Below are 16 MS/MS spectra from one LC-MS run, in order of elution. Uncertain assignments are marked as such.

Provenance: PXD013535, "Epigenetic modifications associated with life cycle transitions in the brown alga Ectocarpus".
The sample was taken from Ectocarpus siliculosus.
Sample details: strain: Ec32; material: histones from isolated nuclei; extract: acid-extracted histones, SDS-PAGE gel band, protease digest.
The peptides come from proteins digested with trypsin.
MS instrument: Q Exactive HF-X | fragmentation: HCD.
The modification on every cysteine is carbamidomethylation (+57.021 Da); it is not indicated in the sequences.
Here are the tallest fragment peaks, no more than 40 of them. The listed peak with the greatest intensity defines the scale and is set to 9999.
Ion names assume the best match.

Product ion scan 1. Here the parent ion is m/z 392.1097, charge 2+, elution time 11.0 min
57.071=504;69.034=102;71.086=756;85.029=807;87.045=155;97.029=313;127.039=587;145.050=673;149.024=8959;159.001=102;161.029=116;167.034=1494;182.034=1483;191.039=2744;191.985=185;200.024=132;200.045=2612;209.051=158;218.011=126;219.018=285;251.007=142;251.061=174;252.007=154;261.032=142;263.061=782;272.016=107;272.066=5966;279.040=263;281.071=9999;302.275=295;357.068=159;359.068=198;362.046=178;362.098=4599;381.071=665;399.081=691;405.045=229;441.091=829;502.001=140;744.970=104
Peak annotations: none
Rank 1: no peptide assigned
Observed mass: 782.205 Da

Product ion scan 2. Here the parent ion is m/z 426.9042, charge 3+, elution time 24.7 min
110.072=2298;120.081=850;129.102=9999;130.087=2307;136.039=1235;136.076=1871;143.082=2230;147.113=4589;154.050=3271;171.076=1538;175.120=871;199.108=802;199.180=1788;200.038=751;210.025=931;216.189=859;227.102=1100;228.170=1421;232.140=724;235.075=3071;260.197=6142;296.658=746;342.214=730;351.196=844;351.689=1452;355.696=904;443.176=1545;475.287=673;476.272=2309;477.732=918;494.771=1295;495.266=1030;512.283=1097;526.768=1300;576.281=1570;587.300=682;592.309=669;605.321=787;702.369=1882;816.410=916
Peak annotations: y(1) 147.113 | y(9)^2 526.768 | y(1)-H2O 129.102 | y(1)-NH3 130.087 | y(9)-CH4SO^2 494.771 | a(2) 199.180 | immonium H 110.072
Rank 1: LLAALHQHTM(ox)K 60%
Observed mass: 1277.691 Da

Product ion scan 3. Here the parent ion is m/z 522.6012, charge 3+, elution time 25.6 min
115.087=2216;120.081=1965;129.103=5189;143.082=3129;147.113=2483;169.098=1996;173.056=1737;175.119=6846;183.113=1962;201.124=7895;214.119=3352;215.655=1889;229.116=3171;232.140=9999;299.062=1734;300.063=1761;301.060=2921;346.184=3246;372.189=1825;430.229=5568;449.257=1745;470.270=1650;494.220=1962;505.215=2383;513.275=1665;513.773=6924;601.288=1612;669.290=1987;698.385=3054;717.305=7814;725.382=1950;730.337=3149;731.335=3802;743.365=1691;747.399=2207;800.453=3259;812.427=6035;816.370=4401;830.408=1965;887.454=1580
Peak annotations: y(1) 147.113 | y(7) 800.453 | y(8)^2 449.257 | b(5) 669.290 | y(1)-H2O 129.103
Rank 1: KYM(ox)ETPPELKGEK 65%
Observed mass: 1564.782 Da

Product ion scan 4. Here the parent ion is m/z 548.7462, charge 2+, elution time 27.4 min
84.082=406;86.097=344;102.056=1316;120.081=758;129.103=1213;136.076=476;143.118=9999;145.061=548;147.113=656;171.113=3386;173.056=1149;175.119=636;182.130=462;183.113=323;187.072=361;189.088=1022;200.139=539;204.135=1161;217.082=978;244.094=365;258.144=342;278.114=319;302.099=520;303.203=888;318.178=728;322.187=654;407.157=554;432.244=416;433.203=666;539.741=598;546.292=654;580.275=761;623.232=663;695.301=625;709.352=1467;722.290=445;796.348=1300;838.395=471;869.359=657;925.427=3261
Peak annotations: y(1) 175.119 | y(6) 722.290 | y(7) 869.359 | a(2) 200.139 | precursor-H2O^2 539.741 | immonium F 120.081
Rank 1: QVFNCASDR 70%
Observed mass: 1095.478 Da
Apparently also in the isolation window: AVSEYNEVGK, 2+, precursor 548.27. Ions: y(1) 147.113 | b(2) 171.113 | y(2) 204.135 | b(3) 258.144 | y(3) 303.203 | y(4) 432.244 | y(5) 546.292 | y(6) 709.352 | y(7) 838.395 | y(8) 925.427

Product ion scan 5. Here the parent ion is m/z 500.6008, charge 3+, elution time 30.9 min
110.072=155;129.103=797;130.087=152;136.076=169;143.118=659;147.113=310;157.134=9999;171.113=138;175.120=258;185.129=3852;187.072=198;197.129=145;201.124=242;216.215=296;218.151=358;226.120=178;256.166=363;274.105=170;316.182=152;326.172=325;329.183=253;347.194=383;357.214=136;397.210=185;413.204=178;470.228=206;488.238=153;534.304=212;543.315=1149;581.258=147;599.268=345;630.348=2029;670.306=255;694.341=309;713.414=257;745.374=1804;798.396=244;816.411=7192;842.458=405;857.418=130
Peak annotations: none
Rank 1: unassigned
Observed mass: 1498.781 Da

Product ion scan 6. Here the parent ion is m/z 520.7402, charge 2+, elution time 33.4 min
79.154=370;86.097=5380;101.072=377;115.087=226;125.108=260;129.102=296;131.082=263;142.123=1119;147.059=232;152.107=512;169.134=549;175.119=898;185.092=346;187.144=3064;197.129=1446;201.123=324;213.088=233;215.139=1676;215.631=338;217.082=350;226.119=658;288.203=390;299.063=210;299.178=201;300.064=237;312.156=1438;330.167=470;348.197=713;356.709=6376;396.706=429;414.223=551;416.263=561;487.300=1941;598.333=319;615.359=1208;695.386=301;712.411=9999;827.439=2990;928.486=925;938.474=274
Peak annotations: none
Rank 1: unknown
Observed mass: 1039.466 Da
Part of the spectrum fits: LTDPQAQIR, 2+, precursor 521.29. Ions: y(1) 175.119 | b(2) 215.139 | y(2) 288.203 | b(3) 330.167 | y(3) 416.263 | y(4) 487.300 | y(5) 615.359 | y(6) 712.411 | y(7) 827.439 | y(8) 928.486

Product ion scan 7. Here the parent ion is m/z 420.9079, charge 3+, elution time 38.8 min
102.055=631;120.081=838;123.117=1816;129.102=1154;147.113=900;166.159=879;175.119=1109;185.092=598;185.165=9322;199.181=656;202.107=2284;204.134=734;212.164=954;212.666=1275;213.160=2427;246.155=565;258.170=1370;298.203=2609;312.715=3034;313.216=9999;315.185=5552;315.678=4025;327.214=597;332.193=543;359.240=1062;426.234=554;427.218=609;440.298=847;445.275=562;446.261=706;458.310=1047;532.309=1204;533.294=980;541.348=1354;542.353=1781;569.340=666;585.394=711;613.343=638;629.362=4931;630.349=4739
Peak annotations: none
Rank 1: not identified
Observed mass: 1259.702 Da

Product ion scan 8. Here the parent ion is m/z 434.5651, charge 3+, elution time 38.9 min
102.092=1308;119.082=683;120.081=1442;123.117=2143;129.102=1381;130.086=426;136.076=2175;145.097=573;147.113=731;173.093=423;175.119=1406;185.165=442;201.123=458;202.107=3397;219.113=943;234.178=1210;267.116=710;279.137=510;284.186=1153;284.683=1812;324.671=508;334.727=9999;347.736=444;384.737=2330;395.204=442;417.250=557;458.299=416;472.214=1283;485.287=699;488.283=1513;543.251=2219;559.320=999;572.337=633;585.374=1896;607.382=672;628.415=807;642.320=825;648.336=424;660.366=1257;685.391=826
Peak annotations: y(1) 175.119 | y(4) 488.283 | y(5) 559.320 | y(6) 660.366 | b(4) 472.214 | b(5) 543.251 | b(6) 642.320
Rank 1: READAVTAALER 99%
Mass error: -0.0 ppm
Share of listed intensity explained: 18%
Backbone bonds with an ion: 6 of 11
Protein match: Uncharacterized protein (Esi_0412_0008, D8LMZ3)
Protein's organism: Ectocarpus siliculosus
Observed mass: 1300.673 Da

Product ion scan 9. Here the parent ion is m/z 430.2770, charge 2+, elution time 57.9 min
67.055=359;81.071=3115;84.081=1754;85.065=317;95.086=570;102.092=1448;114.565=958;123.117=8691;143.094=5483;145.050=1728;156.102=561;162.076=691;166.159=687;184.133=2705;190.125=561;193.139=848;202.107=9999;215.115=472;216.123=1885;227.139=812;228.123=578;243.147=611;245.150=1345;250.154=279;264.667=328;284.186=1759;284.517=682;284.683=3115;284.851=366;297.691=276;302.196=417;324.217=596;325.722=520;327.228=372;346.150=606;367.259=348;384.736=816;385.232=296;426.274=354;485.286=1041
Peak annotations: none
Rank 1: no peptide assigned
Observed mass: 858.539 Da

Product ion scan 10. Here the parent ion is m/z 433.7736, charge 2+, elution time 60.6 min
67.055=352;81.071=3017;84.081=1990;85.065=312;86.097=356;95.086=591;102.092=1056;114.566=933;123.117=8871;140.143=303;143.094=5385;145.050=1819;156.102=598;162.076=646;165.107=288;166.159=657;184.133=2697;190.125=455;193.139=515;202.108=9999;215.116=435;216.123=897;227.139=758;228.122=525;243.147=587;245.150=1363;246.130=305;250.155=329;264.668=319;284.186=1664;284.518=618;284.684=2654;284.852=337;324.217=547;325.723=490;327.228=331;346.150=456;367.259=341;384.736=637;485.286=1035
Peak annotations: none
Rank 1: unidentified
Observed mass: 865.533 Da

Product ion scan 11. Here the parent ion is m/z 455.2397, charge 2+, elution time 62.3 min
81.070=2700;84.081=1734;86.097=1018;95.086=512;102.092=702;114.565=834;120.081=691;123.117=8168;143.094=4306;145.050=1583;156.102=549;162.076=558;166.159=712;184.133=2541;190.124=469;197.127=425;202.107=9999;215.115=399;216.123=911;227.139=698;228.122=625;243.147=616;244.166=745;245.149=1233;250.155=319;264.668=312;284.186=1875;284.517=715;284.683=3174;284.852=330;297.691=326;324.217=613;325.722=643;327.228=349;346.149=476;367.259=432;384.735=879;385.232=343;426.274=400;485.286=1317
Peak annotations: none
Rank 1: no peptide assigned
Observed mass: 908.465 Da

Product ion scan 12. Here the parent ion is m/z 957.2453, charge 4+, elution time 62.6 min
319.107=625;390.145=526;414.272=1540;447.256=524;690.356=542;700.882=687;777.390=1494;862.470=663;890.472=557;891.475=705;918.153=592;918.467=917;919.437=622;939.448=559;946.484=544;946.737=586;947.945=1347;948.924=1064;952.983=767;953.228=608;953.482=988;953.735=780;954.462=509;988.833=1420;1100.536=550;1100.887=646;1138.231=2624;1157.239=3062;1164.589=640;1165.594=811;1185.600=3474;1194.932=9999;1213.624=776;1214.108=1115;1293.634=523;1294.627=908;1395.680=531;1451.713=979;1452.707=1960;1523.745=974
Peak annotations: y(4) 414.272 | y(8) 862.470 | y(13)^2 700.882 | b(23)^2 1213.624 | b(26)^3 918.153 | b(28)^3 988.833 | b(32)^3 1138.231 | b(33)^3 1157.239 | b(34)^3 1194.932 | precursor-NH3^4 952.983 | precursor-NH3^4 iso1 953.228 | precursor-NH3^4 iso2 953.482 | precursor-NH3^4 iso3 953.735
Rank 1: SGFAYTGELRPGTQSPTRPVPPEIGRPDYAVDGIPK 60%
Observed mass: 3824.952 Da

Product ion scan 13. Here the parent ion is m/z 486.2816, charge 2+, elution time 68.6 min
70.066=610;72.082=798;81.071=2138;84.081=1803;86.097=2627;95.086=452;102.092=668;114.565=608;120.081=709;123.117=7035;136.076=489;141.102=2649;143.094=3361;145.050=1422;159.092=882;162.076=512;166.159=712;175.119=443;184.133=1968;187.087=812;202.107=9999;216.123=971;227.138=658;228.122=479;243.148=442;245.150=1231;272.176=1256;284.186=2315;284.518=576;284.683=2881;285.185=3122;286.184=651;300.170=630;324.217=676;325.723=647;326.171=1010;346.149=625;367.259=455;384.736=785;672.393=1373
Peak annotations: none
Rank 1: no confident match
Observed mass: 970.549 Da

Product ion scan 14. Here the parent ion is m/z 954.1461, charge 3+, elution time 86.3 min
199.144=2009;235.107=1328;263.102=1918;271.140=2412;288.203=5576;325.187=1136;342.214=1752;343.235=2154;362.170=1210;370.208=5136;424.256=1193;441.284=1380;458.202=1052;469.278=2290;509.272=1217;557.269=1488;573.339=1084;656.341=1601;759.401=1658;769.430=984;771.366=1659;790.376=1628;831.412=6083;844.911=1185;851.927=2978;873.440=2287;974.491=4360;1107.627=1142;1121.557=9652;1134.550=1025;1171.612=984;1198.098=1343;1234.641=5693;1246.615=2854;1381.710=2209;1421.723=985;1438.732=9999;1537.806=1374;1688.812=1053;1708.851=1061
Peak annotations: none
Rank 1: no confident match
Observed mass: 2859.416 Da
Part of the spectrum fits: VVGNVGFIFTNGELGDIR, 2+, precursor 954.01. Ions: b(2) 199.144 | y(2) 288.203 | b(4) 370.208 | b(5) 469.278 | y(5) 573.339 | y(7) 759.401 | y(8) 873.440 | y(9) 974.491 | y(10) 1121.557 | y(11) 1234.641 | y(12) 1381.710 | y(13) 1438.732 | y(14) 1537.806

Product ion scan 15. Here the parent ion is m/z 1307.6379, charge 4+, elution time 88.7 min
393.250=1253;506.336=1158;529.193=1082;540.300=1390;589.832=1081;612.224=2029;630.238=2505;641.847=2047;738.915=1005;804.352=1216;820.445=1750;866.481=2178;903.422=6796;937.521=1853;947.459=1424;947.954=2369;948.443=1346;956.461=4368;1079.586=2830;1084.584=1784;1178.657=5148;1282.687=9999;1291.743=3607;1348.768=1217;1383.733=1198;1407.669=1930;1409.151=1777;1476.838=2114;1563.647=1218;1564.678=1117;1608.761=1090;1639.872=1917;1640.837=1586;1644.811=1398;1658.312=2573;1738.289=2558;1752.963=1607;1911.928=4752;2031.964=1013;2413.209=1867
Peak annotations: none
Rank 1: none found
Observed mass: 5226.522 Da

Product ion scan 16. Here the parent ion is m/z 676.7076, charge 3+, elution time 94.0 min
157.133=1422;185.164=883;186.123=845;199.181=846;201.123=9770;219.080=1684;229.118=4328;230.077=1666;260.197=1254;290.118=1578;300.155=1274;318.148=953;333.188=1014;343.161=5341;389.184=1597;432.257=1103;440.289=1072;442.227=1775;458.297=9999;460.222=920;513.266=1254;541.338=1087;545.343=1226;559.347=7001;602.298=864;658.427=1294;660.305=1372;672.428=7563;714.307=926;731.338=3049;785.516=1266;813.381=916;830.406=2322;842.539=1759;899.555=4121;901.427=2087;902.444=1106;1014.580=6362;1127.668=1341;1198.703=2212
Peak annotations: none
Rank 1: unidentified
Observed mass: 2027.101 Da